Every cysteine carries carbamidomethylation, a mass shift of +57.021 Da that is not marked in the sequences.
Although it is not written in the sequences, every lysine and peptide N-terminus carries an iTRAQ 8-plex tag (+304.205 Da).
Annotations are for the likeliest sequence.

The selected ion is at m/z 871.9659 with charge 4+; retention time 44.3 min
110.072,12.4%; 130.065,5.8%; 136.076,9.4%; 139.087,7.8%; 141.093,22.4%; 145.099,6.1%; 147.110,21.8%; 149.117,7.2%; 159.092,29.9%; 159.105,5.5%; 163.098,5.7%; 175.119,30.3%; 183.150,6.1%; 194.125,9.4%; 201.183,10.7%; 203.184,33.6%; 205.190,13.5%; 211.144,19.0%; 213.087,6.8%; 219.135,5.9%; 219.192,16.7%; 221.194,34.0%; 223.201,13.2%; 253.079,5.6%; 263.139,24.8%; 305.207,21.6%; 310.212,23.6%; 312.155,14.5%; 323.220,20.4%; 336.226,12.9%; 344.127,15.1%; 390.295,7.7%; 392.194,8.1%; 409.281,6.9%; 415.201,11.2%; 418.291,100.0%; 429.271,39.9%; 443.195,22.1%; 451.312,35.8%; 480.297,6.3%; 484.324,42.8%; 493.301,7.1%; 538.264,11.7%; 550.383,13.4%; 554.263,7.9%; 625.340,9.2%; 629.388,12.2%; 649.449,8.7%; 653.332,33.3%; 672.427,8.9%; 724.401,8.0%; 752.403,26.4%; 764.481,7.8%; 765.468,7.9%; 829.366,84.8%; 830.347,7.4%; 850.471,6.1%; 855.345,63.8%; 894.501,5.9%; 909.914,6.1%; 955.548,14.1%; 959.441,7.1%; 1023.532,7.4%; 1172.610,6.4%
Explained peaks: imm(W) 159.092; a1 390.295; b1 418.291; y1 451.312; y2 550.383; b4 629.388; y3 649.449; y6 2+ 672.427; y4 764.481; y8 2+ 765.468; y10 2+ 894.501; b7 955.548; y15 2+ 1172.610
Proposed peptides: {"LPGGPTQWGQNEQEEADKFDVVK": "high, 99%"}
Share of listed intensity explained: 23% | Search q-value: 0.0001 | Measured neutral mass: 3483.834 Da | Peptide ends: one end was not made by the enzyme | Order not fixed by the main ion series: P2-G4, P5-Q7, G9-Q13, A16-D17, K18-F19

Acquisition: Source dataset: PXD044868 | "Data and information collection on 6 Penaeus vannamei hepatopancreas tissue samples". Sample source (organism): Penaeus vannamei. Hepatopancreas protein extraction, iTRAQ labelling of pooled subgroups (3 per group), LC-MS/MS on a Q Exactive HF. The enzyme used for digestion was trypsin. Acquired on Q Exactive HF.